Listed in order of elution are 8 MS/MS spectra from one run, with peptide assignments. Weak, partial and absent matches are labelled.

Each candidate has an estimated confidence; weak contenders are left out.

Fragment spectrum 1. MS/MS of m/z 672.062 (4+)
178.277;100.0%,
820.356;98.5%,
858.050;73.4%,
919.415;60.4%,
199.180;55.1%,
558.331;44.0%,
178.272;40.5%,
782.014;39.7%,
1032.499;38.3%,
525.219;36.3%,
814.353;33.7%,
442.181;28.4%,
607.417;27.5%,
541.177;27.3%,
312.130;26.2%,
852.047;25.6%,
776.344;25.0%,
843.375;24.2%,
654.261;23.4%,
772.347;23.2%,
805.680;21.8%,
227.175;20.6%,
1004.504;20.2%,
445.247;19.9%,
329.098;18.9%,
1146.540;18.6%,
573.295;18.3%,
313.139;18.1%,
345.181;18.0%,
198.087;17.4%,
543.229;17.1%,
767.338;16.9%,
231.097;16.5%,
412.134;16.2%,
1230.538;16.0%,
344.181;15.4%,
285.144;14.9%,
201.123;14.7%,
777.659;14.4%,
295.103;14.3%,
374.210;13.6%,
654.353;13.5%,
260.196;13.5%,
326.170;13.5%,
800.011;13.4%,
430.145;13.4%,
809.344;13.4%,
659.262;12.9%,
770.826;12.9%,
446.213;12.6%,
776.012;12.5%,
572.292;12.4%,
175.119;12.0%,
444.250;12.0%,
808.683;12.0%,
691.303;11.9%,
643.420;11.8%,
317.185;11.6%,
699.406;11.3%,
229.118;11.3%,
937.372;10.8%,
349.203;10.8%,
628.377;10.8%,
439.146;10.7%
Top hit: ILDEREEFINNTTDEELYYIK plus a calcium ion in place of two protons (+37.947 Da), site not determined (40%)
Matched peaks: y2 = 260.196, y5 = 699.406, y12^2 = 770.826, y18^3 = 782.014, y19^3 = 820.356, y20^3 = 858.050, b2 = 227.175, b8 = 1032.499, b9^2 = 573.295, a2 = 199.180, a8 = 1004.504

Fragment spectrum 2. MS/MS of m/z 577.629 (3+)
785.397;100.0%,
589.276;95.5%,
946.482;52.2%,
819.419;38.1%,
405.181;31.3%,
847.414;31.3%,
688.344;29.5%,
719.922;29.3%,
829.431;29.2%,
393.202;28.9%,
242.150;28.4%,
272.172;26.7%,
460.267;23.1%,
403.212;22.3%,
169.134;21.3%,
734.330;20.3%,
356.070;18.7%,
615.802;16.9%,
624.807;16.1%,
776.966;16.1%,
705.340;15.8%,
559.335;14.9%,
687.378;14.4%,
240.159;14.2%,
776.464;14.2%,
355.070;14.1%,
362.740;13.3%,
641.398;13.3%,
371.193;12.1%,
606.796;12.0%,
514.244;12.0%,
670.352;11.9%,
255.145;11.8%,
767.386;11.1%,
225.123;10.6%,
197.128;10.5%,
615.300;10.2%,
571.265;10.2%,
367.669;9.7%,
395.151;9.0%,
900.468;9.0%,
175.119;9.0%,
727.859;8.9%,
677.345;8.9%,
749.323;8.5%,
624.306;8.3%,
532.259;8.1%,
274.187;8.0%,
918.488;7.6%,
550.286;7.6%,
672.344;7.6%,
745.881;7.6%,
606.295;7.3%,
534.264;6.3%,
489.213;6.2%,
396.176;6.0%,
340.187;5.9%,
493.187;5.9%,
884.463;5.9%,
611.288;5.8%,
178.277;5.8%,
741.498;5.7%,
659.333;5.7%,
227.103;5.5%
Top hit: LQEIPELVPVGEMPR with an aluminium ion in place of three protons (+23.958 Da); the site is not settled (90%)
Matched peaks: y1 = 175.119, y2 = 272.172, y3 = 403.212, y4 = 532.259, y5 = 589.276, y6 = 688.344, y7 = 785.397, y7^2 = 393.202, y8 = 884.463, y11^2 = 624.306, b2 = 242.150, b3 = 371.193, b6 = 734.330, b7 = 847.414, b8 = 946.482, y2-NH3 = 255.145, y4-H2O = 514.244, y5-H2O = 571.265, y7-H2O = 767.386, y11-H2O^2 = 615.300, b2-NH3 = 225.123, a7 = 819.419, a8 = 918.488, internal VP-CO = 169.134, internal VP = 197.128, internal EIP = 340.187, internal EIPE[Cation:Al] = 493.187, internal PVGEMP = 611.288, internal PE[Cation:Al]LVPV = 659.333

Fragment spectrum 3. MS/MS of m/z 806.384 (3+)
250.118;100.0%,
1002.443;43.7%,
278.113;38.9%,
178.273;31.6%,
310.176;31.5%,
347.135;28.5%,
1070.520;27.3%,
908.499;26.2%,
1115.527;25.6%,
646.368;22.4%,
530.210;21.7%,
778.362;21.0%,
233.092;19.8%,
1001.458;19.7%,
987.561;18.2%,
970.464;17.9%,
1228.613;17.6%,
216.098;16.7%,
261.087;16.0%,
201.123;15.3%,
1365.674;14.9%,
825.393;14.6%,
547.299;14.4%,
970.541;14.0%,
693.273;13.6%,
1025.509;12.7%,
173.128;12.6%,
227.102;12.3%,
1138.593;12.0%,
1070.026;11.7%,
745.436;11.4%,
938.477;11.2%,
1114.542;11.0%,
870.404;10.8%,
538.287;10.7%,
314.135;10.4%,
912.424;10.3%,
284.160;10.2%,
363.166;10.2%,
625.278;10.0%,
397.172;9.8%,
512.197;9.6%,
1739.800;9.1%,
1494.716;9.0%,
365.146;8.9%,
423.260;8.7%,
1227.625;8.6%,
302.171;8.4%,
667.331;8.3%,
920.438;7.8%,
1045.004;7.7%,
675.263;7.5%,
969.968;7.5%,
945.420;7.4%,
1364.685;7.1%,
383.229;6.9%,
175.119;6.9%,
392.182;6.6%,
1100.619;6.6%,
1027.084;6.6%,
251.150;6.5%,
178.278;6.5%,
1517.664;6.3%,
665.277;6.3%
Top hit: NYSLTVNMEHLIGYN[Deamidated]EDIYK (95%)
Matched peaks: y2 = 310.176, y3 = 423.260, y4 = 538.287, y5 = 667.331, y7 = 945.420, y8 = 1002.443, y9 = 1115.527, y10 = 1228.613, y11 = 1365.674, y12 = 1494.716, y14 = 1739.800, y14^2 = 870.404, y16^2 = 970.464, y18^2 = 1070.520, b2 = 278.113, b3 = 365.146, b2-NH3 = 261.087, b3-H2O = 347.135, a2 = 250.118, internal SL-CO = 173.128, internal SL = 201.123, internal HL = 251.150, internal SLT-H2O = 284.160, internal SLT = 302.171, internal DIY = 392.182, internal NMEH = 512.197

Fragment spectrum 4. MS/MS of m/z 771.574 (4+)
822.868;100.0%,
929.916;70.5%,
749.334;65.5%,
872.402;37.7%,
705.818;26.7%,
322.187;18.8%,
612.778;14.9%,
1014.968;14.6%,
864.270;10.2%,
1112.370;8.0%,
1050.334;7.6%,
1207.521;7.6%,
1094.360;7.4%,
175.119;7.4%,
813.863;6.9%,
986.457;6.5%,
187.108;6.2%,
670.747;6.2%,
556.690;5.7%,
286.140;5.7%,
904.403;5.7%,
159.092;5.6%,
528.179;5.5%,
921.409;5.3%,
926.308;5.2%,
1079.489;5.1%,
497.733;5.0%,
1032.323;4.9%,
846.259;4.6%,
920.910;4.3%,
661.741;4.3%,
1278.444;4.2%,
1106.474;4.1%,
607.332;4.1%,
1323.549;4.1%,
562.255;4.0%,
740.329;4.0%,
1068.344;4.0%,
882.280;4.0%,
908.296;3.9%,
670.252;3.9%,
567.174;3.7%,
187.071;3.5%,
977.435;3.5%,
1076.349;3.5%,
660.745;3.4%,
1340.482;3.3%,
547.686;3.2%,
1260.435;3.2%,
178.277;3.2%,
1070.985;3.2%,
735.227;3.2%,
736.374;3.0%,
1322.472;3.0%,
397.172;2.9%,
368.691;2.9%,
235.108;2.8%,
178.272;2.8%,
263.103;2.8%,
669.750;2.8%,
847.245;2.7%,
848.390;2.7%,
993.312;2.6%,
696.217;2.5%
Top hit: EGNTANEGEEGLDVFSWTEEEEREFR, carrying an aluminium ion in place of three protons (+23.958 Da) at an undetermined site (90%)
Matched peaks: y1 = 175.119, y2 = 322.187, y4 = 607.332, y5 = 736.374, y5^2 = 368.691, y7^2 = 497.733, y8^2 = 562.255, y9^2 = 612.778, y10^2 = 705.818, y11^2 = 749.334, y12^2 = 822.868, y13^2 = 872.402, y14^2 = 929.916, y15^2 = 986.457, y16^2 = 1014.968, y17^2 = 1079.489, b2 = 187.071, b9 = 926.308, b11 = 1112.370, b13 = 1340.482, y6-NH3 = 848.390, y7-NH3 = 977.435, y8-NH3 = 1106.474, y9-NH3 = 1207.521, y11-H2O^2 = 740.329, y12-H2O^2 = 813.863, y14-H2O^2 = 920.910, y14-NH3^2 = 921.409, y17-NH3^2 = 1070.985, b9-H2O = 908.296, b11-H2O = 1094.360, b13-H2O = 1322.472, internal FS = 235.108, internal GLD = 286.140, W immonium = 159.092

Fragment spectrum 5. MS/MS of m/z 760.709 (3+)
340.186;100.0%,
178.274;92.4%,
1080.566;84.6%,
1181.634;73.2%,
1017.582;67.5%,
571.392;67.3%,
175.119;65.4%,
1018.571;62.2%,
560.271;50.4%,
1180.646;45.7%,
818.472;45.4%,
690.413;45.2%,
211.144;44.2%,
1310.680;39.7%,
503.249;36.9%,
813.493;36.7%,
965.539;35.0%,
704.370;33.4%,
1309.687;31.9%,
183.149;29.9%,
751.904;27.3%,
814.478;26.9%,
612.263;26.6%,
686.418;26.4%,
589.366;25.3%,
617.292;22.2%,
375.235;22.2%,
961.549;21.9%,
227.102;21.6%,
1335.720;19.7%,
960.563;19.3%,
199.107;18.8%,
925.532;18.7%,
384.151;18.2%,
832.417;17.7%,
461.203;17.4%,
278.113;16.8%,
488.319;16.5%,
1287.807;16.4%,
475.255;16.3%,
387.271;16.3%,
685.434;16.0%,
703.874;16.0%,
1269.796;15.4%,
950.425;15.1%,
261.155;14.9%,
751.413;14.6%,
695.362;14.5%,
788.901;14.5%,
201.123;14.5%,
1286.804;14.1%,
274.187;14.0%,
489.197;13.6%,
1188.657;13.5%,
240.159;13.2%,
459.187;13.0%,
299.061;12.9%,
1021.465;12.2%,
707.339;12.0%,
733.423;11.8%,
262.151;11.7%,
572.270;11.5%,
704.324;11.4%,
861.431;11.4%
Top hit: YD[Dehydrated]DLKSPGDNIDFQTTILSR (40%) or YDD[Dehydrated]LKSPGDNIDFQTTILSR (40%)
These differ only in where the modification sits.
Matched peaks, taking the likeliest candidate: y1 = 175.119, y2 = 262.151, y3 = 375.235, y4 = 488.319, y5 = 589.366, y6 = 690.413, y7 = 818.472, y8 = 965.539, y9 = 1080.566, y14^2 = 788.901, y15^2 = 832.417, b4 = 489.197, b5 = 617.292, b6 = 704.324, a4 = 461.203, internal PGDN = 384.151, internal PGDNID = 612.263

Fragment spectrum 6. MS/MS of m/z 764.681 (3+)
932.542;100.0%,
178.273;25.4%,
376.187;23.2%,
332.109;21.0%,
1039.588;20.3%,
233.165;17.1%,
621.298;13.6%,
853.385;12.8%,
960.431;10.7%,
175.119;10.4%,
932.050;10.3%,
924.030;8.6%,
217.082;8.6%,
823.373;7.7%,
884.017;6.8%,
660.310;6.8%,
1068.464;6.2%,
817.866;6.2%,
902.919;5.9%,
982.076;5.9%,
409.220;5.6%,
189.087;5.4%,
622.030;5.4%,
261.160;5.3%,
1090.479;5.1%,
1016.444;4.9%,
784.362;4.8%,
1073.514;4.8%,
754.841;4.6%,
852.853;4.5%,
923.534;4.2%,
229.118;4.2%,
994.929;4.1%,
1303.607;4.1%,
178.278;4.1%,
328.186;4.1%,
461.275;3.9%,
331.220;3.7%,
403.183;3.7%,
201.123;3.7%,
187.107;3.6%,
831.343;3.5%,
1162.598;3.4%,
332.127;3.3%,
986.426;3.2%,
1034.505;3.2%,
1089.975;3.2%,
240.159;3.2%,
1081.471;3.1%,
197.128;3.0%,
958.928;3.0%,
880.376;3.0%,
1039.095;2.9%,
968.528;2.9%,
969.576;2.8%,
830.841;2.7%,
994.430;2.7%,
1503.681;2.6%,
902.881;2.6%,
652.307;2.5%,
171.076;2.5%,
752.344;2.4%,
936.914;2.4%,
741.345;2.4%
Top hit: IFDLVAMEATELHYPDYAR with a calcium ion in place of two protons (+37.947 Da); the site is not settled (90%)
Matched peaks: y1 = 175.119, y3 = 409.220, y5 = 621.298, y6 = 784.362, y8 = 1034.505, y14^2 = 852.853, y16^2 = 958.928, y17^2 = 1016.444, y18^2 = 1089.975, b2 = 261.160, b3 = 376.187, b13^2 = 754.841, y18-NH3^2 = 1081.471, a2 = 233.165, internal DLV = 328.186, y18^2 M+1 = 1090.479

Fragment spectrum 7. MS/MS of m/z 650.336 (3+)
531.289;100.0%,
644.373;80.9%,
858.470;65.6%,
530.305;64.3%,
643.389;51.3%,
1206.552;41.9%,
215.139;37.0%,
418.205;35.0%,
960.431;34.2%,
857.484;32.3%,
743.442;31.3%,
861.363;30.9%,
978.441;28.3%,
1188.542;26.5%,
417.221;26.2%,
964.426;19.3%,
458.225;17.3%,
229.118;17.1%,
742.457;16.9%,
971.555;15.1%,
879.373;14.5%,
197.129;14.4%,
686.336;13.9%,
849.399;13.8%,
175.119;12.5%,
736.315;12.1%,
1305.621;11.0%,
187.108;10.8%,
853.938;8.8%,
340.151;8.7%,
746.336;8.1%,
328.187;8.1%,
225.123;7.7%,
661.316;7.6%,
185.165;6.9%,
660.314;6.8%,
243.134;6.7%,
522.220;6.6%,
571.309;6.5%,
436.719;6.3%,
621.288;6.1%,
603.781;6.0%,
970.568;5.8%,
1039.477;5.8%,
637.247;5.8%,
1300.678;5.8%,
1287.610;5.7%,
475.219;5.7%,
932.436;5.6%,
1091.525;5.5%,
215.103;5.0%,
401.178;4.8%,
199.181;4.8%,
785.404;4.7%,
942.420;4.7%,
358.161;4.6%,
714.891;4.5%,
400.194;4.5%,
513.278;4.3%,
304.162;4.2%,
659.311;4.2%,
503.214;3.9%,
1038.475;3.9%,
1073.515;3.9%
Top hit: EIDYKDDVLDVILNQ[Deamidated]R (98%)
Matched peaks: y1 = 175.119, y2 = 304.162, y3 = 418.205, y4 = 531.289, y5 = 644.373, y6 = 743.442, y7 = 858.470, y8 = 971.555, y11 = 1300.678, y12^2 = 714.891, y14^2 = 853.938, b2 = 243.134, b3 = 358.161, b7 = 879.373, b8 = 978.441, b9 = 1091.525, b10 = 1206.552, b10^2 = 603.781, b11 = 1305.621, y3-H2O = 400.194, y3-NH3 = 401.178, y4-H2O = 513.278, b2-H2O = 225.123, b3-H2O = 340.151, b4-H2O = 503.214, b6-H2O = 746.336, b7-H2O = 861.363, b8-H2O = 960.431, b9-H2O = 1073.515, b10-H2O = 1188.542, b11-H2O = 1287.610, a2 = 215.139, internal DV-CO = 187.108, internal DV = 215.103, internal ID = 229.118, internal DVL = 328.187, internal KDDV = 458.225, internal DYKD = 522.220

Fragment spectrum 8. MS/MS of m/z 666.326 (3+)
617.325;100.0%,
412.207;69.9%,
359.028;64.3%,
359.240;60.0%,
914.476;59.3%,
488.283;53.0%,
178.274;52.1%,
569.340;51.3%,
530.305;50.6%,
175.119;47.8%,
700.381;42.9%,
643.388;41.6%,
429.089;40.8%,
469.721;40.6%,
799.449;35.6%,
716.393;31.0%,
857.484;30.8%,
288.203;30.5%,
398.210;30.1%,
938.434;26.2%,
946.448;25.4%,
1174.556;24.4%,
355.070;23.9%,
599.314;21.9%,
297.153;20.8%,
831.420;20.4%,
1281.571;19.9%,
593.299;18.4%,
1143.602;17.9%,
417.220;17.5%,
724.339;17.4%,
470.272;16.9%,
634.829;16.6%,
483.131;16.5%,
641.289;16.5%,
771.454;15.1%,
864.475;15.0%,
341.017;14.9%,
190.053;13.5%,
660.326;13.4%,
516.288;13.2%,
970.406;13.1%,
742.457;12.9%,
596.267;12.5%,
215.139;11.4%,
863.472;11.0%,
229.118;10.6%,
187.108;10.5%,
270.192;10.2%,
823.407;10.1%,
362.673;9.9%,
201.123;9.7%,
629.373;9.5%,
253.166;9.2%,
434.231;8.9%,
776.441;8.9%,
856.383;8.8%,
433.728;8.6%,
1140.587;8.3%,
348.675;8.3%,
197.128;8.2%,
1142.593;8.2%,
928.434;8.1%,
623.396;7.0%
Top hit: LRLADMVDIDDVEEALR and an aluminium ion in place of three protons (+23.958 Da), position not fixed by the fragments (90%)
Matched peaks: y1 = 175.119, y2 = 288.203, y3 = 359.240, y4 = 488.283, y5 = 617.325, y6 = 716.393, y7 = 831.420, y8 = 946.448, y10 = 1174.556, b2 = 270.192, b5 = 593.299, b5^2 = 297.153, b6 = 724.339, b6^2 = 362.673, b7 = 823.407, b7^2 = 412.207, b8 = 938.434, b8^2 = 469.721, b11 = 1281.571, b11^2 = 641.289, y4-H2O = 470.272, y5-H2O = 599.314, y8-H2O = 928.434, b2-NH3 = 253.166, parent-H2O^3 = 660.326, internal DI-CO = 201.123, internal DI = 229.118

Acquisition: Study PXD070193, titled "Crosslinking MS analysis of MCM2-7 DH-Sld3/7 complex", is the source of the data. The sample under study is from Saccharomyces cerevisiae. Experimental condition: run type: fraction series; material: purified MCM2-7 double hexamer-Sld3/Sld7 protein complex; treatment: BS3 crosslinking; dose: 5 mM BS3; extract: tryptic peptides, size exclusion enriched crosslinked peptides; fraction: SEC fraction 9. Digestion enzyme: trypsin. The peptides were measured on Orbitrap Fusion Lumos.